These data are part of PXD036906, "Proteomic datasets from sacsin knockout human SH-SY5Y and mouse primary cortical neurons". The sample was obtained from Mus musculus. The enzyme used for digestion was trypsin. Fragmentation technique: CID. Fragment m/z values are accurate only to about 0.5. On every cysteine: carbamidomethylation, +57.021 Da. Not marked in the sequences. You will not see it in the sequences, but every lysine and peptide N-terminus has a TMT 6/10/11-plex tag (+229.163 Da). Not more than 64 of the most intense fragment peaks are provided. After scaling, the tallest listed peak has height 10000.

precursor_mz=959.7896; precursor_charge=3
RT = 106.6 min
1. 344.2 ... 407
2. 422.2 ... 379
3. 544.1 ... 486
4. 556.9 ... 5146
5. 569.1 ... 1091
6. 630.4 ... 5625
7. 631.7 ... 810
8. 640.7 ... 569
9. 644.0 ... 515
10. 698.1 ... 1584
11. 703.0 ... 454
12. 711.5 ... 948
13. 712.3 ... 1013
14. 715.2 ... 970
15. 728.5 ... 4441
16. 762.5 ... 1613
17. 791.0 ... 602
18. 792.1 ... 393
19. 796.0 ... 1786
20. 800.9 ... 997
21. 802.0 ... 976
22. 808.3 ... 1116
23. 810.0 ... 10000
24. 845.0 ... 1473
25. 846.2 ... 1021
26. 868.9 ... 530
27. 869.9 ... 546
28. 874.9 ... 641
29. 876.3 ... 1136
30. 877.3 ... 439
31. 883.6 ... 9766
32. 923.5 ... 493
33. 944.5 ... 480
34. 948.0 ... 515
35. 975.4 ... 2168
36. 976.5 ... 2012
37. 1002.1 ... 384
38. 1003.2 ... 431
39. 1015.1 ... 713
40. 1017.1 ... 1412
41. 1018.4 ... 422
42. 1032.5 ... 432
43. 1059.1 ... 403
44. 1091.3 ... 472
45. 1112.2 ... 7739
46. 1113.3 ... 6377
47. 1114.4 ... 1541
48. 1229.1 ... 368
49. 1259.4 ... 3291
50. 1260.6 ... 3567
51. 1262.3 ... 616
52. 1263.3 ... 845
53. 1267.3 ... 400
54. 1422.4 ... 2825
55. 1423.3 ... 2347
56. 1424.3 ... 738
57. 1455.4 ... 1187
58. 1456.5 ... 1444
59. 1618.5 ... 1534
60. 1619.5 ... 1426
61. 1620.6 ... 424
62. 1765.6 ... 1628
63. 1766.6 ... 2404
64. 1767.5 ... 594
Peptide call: SLNAFNVGDDCPVFPGLFEFCSR (99%)
Elemental formula: C126[13C]4H190N31[15N]O38S2 | Calculated mass: 2876.3465 Da | Explained intensity: 72% | Bonds covered: 11 of 22 | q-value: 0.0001 | Protein's organism: Mus musculus
Peak identities: 569.1 is y4, 698.1 is y5, 845.0 is y6, 1112.2 is y9, 556.9 is y9²⁺, 1259.4 is y10, 630.4 is y10²⁺, 1455.4 is y12, 728.5 is y12²⁺, 808.3 is y13²⁺, 544.1 is b3, 876.3 is b6, 975.4 is b7, 1032.5 is b8, 1262.3 is b10, 631.7 is b10²⁺, 1422.4 is b11, 711.5 is b11²⁺, 1618.5 is b13, 810.0 is b13²⁺, 1765.6 is b14, 883.6 is b14²⁺, 1017.1 is b17²⁺, 800.9 is b13-H2O²⁺, 846.2 is y6 M+1, 877.3 is b6 M+1, 1113.3 is y9 M+1, 1423.3 is b11 M+1, 1619.5 is b13 M+1